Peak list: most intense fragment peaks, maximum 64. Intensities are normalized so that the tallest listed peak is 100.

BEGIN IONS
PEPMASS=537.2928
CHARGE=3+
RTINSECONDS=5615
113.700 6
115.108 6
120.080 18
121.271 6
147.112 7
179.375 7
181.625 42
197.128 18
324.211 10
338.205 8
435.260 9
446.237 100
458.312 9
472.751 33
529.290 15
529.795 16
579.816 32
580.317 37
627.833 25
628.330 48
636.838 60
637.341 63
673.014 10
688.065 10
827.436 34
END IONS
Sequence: [-17.0265]-QLINTLLNRDPSSR
Est. probability: 0.90
PTMs: cyclisation to pyroglutamate on the N-terminus
Formula: C68H116N22O23
Calculated mass: 1608.8584 Da
Mass error: -1.1 ppm
Share of listed intensity explained: 72%
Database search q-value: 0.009
Observed mass: 1608.857 Da
Peak labels: 446.237: y4, 637.341: y11²⁺ 13C, 636.838: y11²⁺, 628.330: y11-NH3²⁺, 580.317: y10²⁺ 13C, 472.751: y8²⁺, 579.816: y10²⁺, 627.833: y11-H2O²⁺, 197.128: a2, 529.795: y9²⁺ 13C, 529.290: y9²⁺, 338.205: b3

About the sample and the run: Sample origin: Arabidopsis thaliana. Sample conditions: genotype: DCS3 overexpression (HA tag); treatment: immunoprecipitation bait DCS3 (HA tag). Digestion: trypsin. Fragmentation was carried out by HCD, with Orbitrap Fusion as the instrument.